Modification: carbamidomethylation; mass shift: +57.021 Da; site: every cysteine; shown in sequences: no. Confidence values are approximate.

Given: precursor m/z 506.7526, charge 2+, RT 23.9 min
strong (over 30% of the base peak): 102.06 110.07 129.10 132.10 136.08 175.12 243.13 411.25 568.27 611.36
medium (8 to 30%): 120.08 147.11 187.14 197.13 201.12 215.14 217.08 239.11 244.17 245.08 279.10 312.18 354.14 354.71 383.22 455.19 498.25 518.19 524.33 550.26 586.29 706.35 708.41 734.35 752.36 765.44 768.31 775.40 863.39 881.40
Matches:
* ITDHTPSEL - near certain
Modified residues: none
Monoisotopic mass: 1011.4873 Da
Explained intensity: 43%
Backbone bonds with an ion: 4 of 8
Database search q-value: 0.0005
Protein match: Fructose-bisphosphate aldolase (LOC116288771, A0A6P8H7K2)
Protein positions: 151-159
Neutral mass: 1011.491 Da
Residues the ladder does not order: I1-T2, D3-T5, P6-S7
Annotation: 132.10 y1 | 215.14 b2 | 568.27 b5 | 752.36 b7 | 881.40 b8 | 243.13 y2-H2O | 197.13 b2-H2O | 550.26 b5-H2O | 734.35 b7-H2O | 863.39 b8-H2O | 187.14 a2 | 354.14 TDH internal | 455.19 TDHT internal | 102.06 immonium E | 110.07 immonium H

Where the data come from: Species of origin: Actinia fragacea. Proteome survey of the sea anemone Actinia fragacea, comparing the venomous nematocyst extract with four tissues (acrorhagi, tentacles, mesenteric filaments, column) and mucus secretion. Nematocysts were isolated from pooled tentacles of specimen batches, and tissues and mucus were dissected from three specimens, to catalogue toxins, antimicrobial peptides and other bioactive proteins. Recorded for this sample: extract: SDT buffer protein extract, trypsin digest. The peptides result from digestion with trypsin. Run on Q Exactive HF, fragmented with HCD.